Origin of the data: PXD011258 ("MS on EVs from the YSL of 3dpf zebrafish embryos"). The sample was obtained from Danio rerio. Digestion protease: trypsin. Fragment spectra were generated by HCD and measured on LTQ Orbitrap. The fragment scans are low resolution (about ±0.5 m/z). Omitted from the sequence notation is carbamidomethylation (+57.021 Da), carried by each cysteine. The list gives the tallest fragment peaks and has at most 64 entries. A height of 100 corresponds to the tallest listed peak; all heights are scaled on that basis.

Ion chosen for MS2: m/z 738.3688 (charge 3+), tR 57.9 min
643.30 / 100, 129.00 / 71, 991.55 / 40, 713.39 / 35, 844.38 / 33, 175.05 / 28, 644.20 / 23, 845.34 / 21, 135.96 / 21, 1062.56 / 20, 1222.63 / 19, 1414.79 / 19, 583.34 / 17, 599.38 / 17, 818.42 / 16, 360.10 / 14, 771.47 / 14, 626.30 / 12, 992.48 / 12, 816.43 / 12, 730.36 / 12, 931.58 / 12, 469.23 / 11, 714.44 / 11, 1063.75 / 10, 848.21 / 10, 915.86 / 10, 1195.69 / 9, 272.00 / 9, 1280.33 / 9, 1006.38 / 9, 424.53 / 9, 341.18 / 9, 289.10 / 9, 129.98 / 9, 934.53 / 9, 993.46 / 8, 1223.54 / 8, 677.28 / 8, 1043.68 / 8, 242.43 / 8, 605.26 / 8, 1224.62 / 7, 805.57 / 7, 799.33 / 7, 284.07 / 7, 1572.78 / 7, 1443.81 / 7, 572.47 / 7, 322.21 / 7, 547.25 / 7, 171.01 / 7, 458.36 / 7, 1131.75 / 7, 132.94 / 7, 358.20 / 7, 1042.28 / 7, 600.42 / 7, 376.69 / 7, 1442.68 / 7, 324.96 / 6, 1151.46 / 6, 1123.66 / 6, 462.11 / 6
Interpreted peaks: y6+ (643.30), y9+ or b8+ (991.55), b6+ (713.39), b7+ (844.38), y1+ (175.05), y6+ isotope (644.20), b7+ isotope (845.34), y10+ (1062.56), y11+ or b10+ (1222.63), b5+ (599.38), y3+ (360.10), y7+ (771.47), y6-NH3+ (626.30), a7+ (816.43), b6+ isotope (714.44), y10+ isotope (1063.75), y16++ (915.86), y8+ (934.53), b12+ isotope (1443.81), y6++ (322.21), b5+ isotope (600.42), b12+ (1442.68), b9+ (1151.46)
ID: IRITDNMFCAGYKPGEGKR, near certain
Elemental formula: C95H153N29O28S2
Calculated monoisotopic mass: 2212.0881 Da
Precursor error: -1.6 ppm
Bond coverage: 10 of 18
Source protein: Prothrombin (F2, P00735)
Position in protein: 545-563
Measured neutral mass: 2212.085 Da